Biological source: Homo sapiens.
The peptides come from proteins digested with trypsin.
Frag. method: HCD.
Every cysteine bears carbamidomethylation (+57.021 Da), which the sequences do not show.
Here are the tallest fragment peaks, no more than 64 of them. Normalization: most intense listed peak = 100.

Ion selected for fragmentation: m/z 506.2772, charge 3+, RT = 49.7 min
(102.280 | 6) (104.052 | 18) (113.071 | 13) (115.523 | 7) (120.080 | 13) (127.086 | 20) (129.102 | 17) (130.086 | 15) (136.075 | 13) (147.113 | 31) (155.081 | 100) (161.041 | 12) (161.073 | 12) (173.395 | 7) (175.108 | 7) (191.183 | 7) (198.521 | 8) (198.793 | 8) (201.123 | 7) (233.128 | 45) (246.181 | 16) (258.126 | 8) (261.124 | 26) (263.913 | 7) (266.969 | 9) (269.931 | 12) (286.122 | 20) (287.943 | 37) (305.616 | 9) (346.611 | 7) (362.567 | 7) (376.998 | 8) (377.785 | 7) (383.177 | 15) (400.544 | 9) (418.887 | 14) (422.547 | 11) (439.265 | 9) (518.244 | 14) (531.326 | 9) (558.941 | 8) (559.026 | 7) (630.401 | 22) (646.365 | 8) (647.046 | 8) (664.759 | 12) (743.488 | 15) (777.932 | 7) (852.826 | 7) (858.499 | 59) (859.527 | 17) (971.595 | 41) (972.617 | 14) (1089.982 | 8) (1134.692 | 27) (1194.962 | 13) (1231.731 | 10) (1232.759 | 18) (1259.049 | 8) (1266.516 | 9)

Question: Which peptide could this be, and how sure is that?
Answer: PGMPYLDIVREVK
Conf.: secure
Next best: none in contention

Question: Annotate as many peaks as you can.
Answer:
y1 147.113
y2 246.181
y4 531.326
y5 630.401
y6 743.488
y7 858.499
y8 971.595
b2 155.081
b3 286.122
b4 383.177
y1-H2O 129.102
y1-NH3 130.086
a2 127.086
a3 258.126
int. PY-CO 233.128
int. PY 261.124
immonium M 104.052
immonium Y 136.075

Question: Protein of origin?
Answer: Delta-aminolevulinic acid dehydratase (ALAD, P13716), residues 253 to 265.

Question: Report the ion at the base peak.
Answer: The ion b2 gives the peak at m/z 155.081; it corresponds to the first 2 residues (PG), charge 1+.

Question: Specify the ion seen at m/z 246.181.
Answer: What appears at m/z 246.181 is y2, namely the last 2 residues (VK), charge 1+.

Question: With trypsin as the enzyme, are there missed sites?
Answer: Yes, 1; the enzyme did not cut after R10.